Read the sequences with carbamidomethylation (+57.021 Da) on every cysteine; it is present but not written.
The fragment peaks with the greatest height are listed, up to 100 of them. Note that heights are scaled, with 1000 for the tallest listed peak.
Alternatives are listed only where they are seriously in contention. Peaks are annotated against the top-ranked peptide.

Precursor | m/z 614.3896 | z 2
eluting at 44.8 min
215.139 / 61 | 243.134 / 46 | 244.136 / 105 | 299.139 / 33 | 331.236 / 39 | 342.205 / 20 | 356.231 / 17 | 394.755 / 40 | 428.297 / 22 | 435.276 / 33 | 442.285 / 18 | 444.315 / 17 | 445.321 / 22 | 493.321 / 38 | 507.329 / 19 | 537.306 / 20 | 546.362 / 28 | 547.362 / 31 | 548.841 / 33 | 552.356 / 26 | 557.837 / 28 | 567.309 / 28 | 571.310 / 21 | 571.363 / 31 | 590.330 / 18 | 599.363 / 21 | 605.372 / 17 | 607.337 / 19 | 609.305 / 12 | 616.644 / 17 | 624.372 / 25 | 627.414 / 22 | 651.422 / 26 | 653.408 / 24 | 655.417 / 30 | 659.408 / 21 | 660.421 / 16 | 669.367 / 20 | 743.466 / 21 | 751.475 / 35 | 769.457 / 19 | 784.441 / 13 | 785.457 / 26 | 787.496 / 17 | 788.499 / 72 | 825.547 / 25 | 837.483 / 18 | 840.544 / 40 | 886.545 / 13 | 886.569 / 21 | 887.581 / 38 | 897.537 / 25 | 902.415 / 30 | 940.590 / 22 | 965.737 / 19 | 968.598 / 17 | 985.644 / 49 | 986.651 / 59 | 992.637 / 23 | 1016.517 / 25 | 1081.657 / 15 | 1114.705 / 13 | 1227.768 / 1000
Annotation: precursor at 1227.768, a2 at 215.139, y9 isotope at 986.651, y9 at 985.644, b2 at 243.134, y3 at 331.236, y9^2 at 493.321, y8-NH3^2 at 435.276, y10-H2O^2 at 548.841, y10^2 at 557.837, b8 at 897.537, y6 at 659.408, y8 at 886.569, b3 at 342.205, y4 at 444.315, precursor-H2O^2 at 605.372, y7 at 787.496, y9-NH3 at 968.598, b10 at 1081.657, b7 at 784.441, y10 at 1114.705
Peptide candidates:
1. LEVVKNTLLAK | 0.99
Mods: none | Formula: C56H102N14O16 | Calculated mass: 1226.7598 Da | Matched intensity: 58% | Cleavages seen: 8 of 10 | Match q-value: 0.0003 | Protein match: Large ribosomal subunit protein uL10 (rplJ, A5FIJ1) | Residues: 50-60 | Measured neutral mass: 1226.765 Da | Order not shown by the fragments: N6-T7, L9-A10

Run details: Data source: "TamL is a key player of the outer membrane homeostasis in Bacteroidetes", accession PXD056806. The sample was obtained from Flavobacterium johnsoniae. Proteins were cut into peptides with trypsin. Which instrument? timsTOF Pro.